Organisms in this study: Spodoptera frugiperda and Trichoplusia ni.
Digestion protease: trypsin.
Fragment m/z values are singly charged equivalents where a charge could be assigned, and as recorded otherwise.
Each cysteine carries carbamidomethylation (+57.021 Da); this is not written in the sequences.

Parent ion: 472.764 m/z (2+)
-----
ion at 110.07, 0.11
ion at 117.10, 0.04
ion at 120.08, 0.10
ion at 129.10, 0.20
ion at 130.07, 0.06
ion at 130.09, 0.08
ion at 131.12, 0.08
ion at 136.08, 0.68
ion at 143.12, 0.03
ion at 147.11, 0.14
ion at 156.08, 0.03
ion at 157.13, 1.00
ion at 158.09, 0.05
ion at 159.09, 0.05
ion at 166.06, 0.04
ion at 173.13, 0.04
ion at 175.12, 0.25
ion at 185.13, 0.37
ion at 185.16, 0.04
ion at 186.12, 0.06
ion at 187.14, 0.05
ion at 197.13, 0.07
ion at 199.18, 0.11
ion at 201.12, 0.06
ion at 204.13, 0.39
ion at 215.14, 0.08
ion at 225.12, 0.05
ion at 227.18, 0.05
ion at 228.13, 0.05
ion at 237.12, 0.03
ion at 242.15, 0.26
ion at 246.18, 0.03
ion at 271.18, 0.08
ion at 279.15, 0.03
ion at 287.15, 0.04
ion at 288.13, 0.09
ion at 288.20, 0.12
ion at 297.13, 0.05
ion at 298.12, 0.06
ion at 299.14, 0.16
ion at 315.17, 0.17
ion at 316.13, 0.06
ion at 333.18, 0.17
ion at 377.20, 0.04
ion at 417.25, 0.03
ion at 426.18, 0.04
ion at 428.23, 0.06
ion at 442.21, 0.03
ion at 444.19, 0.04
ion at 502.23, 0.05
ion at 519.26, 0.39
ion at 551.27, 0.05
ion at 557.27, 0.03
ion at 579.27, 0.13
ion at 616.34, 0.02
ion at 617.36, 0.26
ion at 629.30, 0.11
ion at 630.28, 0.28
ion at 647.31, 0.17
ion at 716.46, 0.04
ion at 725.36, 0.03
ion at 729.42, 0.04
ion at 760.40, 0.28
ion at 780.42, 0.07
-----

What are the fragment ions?
y1-H2O+ (129.10) | y1-NH3+ (130.09) | y1+ (147.11) | a2+ (157.13) | Imm-W (159.09) | b2+ (185.13) | y2-H2O+ (186.12) | int. LI-CO (199.18) | y2+ (204.13) | int. LI (227.18) | int. IQ (242.15) | int. WE-CO (288.13) | int. WE-H2O (298.12) | y3-H2O+ (315.17) | int. WE (316.13) | y3+ (333.18) | int. QWE-H2O (426.18) | int. IQW (428.23) | int. QWE (444.19) | y4-NH3+ (502.23) | y4+ (519.26) | int. IQWE (557.27) | y5-H2O+ (629.30) | y5+ (647.31) | y6+ (760.40)

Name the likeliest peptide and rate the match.
1) ALIQWEGK (prob. 99%)

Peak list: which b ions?
b2.

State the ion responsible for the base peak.
Ion: a2+. m/z: 157.13. Corresponds to the first 2 residues (AL), charge 1+, minus CO.

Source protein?
long-chain-fatty-acid--CoA ligase (SFRICE_003080, A0A2H1WBR3, Spodoptera frugiperda), residues 213 to 220; it is shared, with other genes numbering 1.